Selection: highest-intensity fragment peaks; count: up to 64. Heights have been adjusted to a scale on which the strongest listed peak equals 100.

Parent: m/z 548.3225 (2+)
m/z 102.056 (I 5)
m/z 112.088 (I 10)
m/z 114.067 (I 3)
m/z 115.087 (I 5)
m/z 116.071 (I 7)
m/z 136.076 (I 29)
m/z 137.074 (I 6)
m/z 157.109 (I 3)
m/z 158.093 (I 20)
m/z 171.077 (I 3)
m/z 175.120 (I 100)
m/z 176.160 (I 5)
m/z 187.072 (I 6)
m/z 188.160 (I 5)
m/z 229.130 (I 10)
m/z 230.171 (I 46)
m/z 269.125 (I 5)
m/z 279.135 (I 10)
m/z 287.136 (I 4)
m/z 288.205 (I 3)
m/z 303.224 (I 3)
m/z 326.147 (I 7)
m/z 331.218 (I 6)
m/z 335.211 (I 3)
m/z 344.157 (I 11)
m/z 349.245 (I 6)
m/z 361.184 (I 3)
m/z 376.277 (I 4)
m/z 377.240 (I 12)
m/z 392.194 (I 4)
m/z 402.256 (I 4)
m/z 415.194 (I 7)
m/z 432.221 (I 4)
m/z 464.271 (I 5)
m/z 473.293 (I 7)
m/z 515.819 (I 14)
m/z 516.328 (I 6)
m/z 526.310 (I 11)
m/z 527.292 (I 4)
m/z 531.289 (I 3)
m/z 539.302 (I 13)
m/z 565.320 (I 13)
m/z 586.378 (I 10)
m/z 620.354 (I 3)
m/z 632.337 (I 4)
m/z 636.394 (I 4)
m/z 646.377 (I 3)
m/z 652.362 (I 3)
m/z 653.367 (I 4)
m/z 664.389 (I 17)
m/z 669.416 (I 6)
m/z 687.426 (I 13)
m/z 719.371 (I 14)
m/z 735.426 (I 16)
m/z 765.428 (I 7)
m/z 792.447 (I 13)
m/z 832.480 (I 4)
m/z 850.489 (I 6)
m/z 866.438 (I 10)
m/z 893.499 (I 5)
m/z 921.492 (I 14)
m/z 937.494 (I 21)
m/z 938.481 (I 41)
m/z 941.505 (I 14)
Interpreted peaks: 112.09 immonium R-NH3 | 136.08 immonium Y | 157.11 y1-H2O | 158.09 y1-NH3 | 175.12 y1 | 229.13 y2-NH3 | 230.17 tag ion | 303.22 a1 | 331.22 b1 | 392.19 y3-NH3 | 402.26 b2 | 473.29 b3 | 586.38 b4 | 669.42 b5-H2O | 687.43 b5 | 765.43 y7 | 832.48 b6-H2O | 850.49 b6
Possible peptides: {"[TMT6plex]-TAALTYAR": "firm"}
Modifications: a TMT 6/10/11-plex tag on the N-terminus
Molecular formula: C46[13C]4H83N12[15N]O14
Calculated monoisotopic mass: 1094.6287 Da
Mass error: +1.6 ppm
Explained intensity: 43%
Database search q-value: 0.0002
Protein: Heterodisulfide reductase subunit E (DQK91_00245, A0A6P1ZPE2)
Measured neutral mass: 1094.630 Da
Order not fixed by the main ion series: none
Probable second peptide in the scan: [TMT6plex]-FSTVAGER (2+, m/z 548.30): 361.18 y3 | 432.22 y4 | 464.27 b2 | 531.29 y5 | 565.32 b3 | 632.34 y6 | 664.39 b4 | 719.37 y7 | 735.43 b5 | 792.45 b6 | 921.49 b7

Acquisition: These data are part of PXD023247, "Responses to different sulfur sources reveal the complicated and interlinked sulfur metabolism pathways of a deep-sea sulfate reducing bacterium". The origin of the sample is Oceanidesulfovibrio marinus. Sample conditions: run type: fraction series; strain: CS1; material: cells. Proteins were cut into peptides with trypsin. Acquisition: HCD on Q Exactive Plus.